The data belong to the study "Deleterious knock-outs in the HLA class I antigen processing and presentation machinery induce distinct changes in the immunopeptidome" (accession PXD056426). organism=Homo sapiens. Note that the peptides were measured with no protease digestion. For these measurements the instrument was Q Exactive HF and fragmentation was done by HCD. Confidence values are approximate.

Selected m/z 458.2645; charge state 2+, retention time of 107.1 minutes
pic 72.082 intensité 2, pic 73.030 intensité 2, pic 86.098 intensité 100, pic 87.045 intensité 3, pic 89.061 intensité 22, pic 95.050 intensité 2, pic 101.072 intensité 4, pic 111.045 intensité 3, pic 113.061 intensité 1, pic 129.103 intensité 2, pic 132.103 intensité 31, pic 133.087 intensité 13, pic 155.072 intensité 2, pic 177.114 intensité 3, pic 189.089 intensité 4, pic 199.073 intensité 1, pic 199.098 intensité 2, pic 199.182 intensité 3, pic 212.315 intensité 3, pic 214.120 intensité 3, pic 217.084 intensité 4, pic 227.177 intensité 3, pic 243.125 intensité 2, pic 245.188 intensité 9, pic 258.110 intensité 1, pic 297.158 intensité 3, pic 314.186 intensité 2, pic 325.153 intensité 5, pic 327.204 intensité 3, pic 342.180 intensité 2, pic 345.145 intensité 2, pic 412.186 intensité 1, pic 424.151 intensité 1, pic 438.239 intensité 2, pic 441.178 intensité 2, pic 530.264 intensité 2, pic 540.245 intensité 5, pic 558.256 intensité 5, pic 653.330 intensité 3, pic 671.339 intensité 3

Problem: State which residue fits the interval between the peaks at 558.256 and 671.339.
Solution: The match is leucine or isoleucine (L/I): gap 113.083, residue mass 113.084.

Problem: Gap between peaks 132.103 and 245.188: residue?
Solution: The gap is 113.085, which matches leucine or isoleucine (L/I), residue mass 113.084.

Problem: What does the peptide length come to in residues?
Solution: Peptide length = 9 residues.

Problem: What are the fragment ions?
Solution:
| m/z | ion |
|---|---|
| 132.103 | y1 +L |
| 245.188 | y2 +L |
| 217.084 | b2 +SE |
| 345.145 | b3 +Q |
| 558.256 | b6 +GGV |
| 671.339 | b7 +L |
| 227.177 | y2-H2O |
| 199.073 | b2-H2O |
| 441.178 | b5-H2O |
| 540.245 | b6-H2O |
| 653.330 | b7-H2O |
| 189.089 | a2 |
| 530.264 | a6 |
| 214.120 | internal GGV |
| 258.110 | internal EQ |
| 327.204 | internal GGVL |
| 342.180 | internal QGGV |
| 72.082 | immonium V |
| 86.098 | immonium L/I |
| 101.072 | immonium Q |

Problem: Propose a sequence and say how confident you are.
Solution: SEQGGVLLL
Match confidence: 98%
Alternatives: -

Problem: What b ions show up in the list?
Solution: b2, b3, b6 and b7.

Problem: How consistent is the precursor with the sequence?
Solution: The expected m/z is 458.2609, making the error +7.8 ppm.

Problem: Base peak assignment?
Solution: The ion at m/z 86.098 is immonium L/I, corresponding to the immonium ion of leucine or isoleucine.